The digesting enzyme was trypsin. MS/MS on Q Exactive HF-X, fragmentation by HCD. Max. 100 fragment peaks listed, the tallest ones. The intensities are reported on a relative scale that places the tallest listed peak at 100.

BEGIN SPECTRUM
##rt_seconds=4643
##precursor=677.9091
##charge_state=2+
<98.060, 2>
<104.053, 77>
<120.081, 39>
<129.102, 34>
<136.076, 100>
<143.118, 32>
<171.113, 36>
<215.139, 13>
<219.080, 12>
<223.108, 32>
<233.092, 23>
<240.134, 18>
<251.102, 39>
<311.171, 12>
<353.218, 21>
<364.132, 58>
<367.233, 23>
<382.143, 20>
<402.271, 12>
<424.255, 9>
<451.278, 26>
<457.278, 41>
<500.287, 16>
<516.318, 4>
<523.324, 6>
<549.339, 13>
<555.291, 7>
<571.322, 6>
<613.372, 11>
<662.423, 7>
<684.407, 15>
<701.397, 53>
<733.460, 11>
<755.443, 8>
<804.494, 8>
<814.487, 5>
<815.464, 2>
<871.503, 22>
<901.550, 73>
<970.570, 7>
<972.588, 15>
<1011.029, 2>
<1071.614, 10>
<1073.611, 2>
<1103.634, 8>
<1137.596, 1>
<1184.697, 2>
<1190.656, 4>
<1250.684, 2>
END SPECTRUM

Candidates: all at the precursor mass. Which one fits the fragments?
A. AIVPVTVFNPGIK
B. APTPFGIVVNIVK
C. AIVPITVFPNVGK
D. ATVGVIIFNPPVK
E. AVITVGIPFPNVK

Choose E, AVITVGIPFPNVK.

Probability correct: 99%
Peak identities: y4 = 457.278 | y6 +PF = 701.397 | y7 +I = 814.487 | y8 +G = 871.503 | y9 +V = 970.570 | y10 +T = 1071.614 | y11 +I = 1184.697 | b2 +AV = 171.113 | y1-H2O = 129.102 | b4-H2O = 367.233 | b6-H2O = 523.324 | b8-H2O = 733.460 | a2 = 143.118 | int. PNV = 311.171 | int. PFPNV = 555.291 | immonium F = 120.081
Likely co-fragmented peptide: YSMAPAALFLAAK, 2+, precursor 677.37. Ions: b2 = 251.102 | b3 = 382.143 | y4 = 402.271 | y5 = 549.339 | y6 = 662.423 | y8 = 804.494 | y9 = 901.550 | y10 = 972.588 | y11 = 1103.634 | y12 = 1190.656